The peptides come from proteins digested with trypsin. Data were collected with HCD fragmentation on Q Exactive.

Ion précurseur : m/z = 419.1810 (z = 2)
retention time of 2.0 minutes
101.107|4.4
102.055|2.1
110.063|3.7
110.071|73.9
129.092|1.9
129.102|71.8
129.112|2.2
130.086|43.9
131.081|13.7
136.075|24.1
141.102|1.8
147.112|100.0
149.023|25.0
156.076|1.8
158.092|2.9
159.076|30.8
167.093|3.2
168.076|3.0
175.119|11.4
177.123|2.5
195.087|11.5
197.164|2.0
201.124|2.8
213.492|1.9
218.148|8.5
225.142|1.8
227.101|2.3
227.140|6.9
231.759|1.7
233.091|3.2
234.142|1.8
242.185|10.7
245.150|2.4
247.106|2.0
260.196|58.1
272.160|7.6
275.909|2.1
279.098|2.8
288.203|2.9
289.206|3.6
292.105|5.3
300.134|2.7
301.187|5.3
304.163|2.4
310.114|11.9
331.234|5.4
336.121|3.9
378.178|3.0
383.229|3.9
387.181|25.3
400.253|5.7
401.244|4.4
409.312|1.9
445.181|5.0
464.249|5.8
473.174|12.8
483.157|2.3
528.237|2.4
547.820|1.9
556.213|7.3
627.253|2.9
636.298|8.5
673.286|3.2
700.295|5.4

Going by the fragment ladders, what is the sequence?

The precursor, m/z 419.1810 with charge state 2+, has neutral mass 836.347 Da.

y ladder, read from the C-terminal end, beginning with water plus a proton (19.018):
y1 147.112: +128.094 = K
y2 218.148: +71.036 = A
y 700.295: +482.147 = a gap of unknown composition
Subtracting the last y ion from MH+: 137.06 = H

In the b series, reading runs from the N-terminus and begins at a proton (1.007):
b2 195.087: +194.080 = perhaps G + H (order unknown)
b3 310.114: +115.027 = D
b4 473.174: +163.060 = Y
What is left from the last b ion to MH+ less water: 346.17 = a gap of unknown composition

Joining the ladders at b 195.087 and y 700.295: 57.02 = G
Joining the ladders at b 473.174 and y 218.148: 147.04 = M(+15.99)

Matched to HGDYM[Oxidation]AK, 836.349 Da calc.

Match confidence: almost certain, 98%
Fragment annotation: 101.107 (imm. K), 110.071 (imm. H), 129.102 (y1-H2O), 130.086 (y1-NH3), 136.075 (imm. Y), 147.112 (y1), 167.093 (a2), 195.087 (b2), 201.124 (y2-NH3), 218.148 (y2), 279.098 (int. DY), 292.105 (b3-H2O), 301.187 (y3-CH4SO), 310.114 (b3), 387.181 (p-CH4SO^2), 445.181 (a4), 464.249 (y4-CH4SO), 473.174 (b4), 556.213 (b5-CH4SO), 627.253 (b6-CH4SO), 636.298 (y6-CH4SO), 700.295 (y6)